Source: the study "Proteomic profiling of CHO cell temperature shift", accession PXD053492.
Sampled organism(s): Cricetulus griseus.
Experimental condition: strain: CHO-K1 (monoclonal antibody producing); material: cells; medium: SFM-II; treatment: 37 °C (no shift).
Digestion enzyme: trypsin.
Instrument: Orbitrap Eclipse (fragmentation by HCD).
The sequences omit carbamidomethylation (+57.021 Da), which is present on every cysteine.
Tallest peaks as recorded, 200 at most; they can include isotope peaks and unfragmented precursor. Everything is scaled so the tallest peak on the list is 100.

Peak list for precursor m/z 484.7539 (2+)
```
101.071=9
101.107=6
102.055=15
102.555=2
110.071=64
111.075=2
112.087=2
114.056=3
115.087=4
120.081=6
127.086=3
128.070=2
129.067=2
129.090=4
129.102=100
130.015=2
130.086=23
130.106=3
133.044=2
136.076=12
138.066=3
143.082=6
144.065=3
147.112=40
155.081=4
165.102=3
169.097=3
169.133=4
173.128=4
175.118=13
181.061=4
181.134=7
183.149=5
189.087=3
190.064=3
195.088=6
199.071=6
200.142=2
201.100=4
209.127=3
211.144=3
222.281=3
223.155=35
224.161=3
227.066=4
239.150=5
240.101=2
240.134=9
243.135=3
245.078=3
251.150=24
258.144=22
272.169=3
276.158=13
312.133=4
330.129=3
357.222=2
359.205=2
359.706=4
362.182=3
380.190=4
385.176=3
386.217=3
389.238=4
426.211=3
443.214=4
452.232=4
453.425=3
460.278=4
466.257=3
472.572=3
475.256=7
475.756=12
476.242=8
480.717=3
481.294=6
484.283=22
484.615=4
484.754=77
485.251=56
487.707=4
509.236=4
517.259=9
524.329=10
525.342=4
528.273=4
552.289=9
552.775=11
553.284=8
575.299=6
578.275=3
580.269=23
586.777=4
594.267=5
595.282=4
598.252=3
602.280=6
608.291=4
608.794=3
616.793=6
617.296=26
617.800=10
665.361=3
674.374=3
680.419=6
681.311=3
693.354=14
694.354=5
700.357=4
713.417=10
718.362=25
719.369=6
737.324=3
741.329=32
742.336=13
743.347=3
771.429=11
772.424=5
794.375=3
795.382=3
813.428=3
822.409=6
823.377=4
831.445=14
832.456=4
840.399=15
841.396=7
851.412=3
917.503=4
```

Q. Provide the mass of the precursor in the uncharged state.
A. The calculation (m/z − 1.00728) × 2 returns 967.493 Da.

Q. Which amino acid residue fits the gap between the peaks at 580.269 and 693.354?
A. For a gap of 113.085, the match is leucine or isoleucine (L/I), with residue mass 113.084.

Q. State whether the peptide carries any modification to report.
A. Nope.

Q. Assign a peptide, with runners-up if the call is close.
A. HIEEAIEK - near certain

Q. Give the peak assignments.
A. {"101.107": "imm. K", "102.055": "imm. E", "110.071": "imm. H", "111.075": "imm. H 13C", "129.102": "y1-H2O", "130.086": "y1-NH3", "130.106": "y1-H2O 13C", "147.112": "y1", "223.155": "a2", "224.161": "a2 13C", "251.150": "b2", "258.144": "y2-H2O", "276.158": "y2", "330.129": "internal-EEA", "362.182": "b3-H2O", "380.190": "b3", "389.238": "y3", "443.214": "internal-IEEA", "460.278": "y4", "475.756": "parent-H2O^2", "476.242": "parent-NH3^2", "484.754": "parent^2", "485.251": "parent^2 13C", "509.236": "b4", "580.269": "b5", "665.361": "a6", "693.354": "b6", "694.354": "b6 13C", "700.357": "y6-H2O", "718.362": "y6", "719.369": "y6 13C", "813.428": "y7-H2O", "822.409": "b7", "831.445": "y7", "832.456": "y7 13C"}